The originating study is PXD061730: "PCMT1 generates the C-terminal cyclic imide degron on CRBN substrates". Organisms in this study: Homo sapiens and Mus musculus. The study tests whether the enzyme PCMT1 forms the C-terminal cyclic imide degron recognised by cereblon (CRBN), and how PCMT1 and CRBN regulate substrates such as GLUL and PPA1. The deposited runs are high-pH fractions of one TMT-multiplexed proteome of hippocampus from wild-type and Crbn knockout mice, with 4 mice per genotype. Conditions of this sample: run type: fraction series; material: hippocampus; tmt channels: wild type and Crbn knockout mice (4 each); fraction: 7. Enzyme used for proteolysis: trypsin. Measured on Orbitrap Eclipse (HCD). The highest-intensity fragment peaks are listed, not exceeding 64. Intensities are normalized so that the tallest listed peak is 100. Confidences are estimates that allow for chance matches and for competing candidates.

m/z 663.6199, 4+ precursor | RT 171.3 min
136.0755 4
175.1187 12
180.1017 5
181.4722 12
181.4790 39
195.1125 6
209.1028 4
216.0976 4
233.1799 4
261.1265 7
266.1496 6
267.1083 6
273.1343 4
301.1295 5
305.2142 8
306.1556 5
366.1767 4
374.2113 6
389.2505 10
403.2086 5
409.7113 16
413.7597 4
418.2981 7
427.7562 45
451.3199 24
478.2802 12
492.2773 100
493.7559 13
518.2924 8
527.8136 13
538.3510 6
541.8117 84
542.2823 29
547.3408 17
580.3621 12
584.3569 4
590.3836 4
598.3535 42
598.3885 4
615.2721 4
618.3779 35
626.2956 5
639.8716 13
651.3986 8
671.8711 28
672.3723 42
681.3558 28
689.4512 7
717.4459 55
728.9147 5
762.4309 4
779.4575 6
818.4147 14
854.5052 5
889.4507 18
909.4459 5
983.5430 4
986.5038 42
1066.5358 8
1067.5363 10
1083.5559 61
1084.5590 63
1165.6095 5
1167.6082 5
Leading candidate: [+304.2071]-LEAVHEVLM[+15.9949]LLPPAHYETLR
P(correct): 99%
Modified residues: a TMTpro tag on the N-terminus and oxidation on M9; Formula: C115[13C]7H196N28[15N]2O33S; Calculated mass: 2650.4477 Da; Precursor error: +1.0 ppm; Share of listed intensity explained: 81%; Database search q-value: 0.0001; Order not fixed by the main ion series: T18-L19
Peak assignments: 175.1187 = y1; 389.2505 = y3; 518.2924 = y4; 681.3558 = y5; 818.4147 = y6; 409.7113 = y6(2+); 889.4507 = y7; 986.5038 = y8; 493.7559 = y8(2+); 1083.5559 = y9; 542.2823 = y9(2+); 418.2981 = b1; 547.3408 = b2; 618.3779 = b3; 717.4459 = b4; 854.5052 = b5; 427.7562 = b5(2+); 983.5430 = b6; 492.2773 = b6(2+); 541.8117 = b7(2+); 598.3535 = b8(2+); 671.8711 = b9(2+); 1066.5358 = y9-NH3; 590.3836 = a3; 689.4512 = a4; 195.1125 = int(PP); 209.1028 = int(AH); 261.1265 = int(LM[+15.9949]); 266.1496 = int(PPA); 267.1083 = int(HE); 273.1343 = int(HY-CO); 301.1295 = int(HY); 306.1556 = int(PAH); 366.1767 = int(VHE); 374.2113 = int(LM[+15.9949]L); 403.2086 = int(PPAH); 136.0755 = imm(Y); 305.2142 = intact tag; 672.3723 = b9(2+) iso1; 1067.5363 = y9-NH3 iso1; 1084.5590 = y9 iso1